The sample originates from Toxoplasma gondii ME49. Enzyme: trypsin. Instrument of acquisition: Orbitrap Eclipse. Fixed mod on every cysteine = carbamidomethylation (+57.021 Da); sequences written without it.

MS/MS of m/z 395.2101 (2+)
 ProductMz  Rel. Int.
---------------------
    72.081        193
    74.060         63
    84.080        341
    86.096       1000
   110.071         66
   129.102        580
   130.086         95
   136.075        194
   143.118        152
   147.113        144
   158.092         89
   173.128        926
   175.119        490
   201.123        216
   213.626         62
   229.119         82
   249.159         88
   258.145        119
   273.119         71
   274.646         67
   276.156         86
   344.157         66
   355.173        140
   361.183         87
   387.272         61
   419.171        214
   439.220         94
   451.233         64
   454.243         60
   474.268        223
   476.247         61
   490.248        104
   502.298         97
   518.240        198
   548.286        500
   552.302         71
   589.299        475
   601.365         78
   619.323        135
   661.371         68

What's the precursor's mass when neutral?
788.406 Da, found by subtracting 1.00728 from the m/z and multiplying the difference by 2.

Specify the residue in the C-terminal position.
R, arginine.

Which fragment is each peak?
175.119: y1 +R | 361.183: y3 +AD | 474.268: y4 +L | 589.299: y5 +D | 201.123: b2 +SL | 158.092: y1-NH3 | 273.119: y2-NH3 | 344.157: y3-NH3 | 173.128: a2 | 229.119: int LD | 86.096: immonium L/I

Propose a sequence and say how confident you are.
SLDLADR
Match confidence: secure
Runners-up: none in contention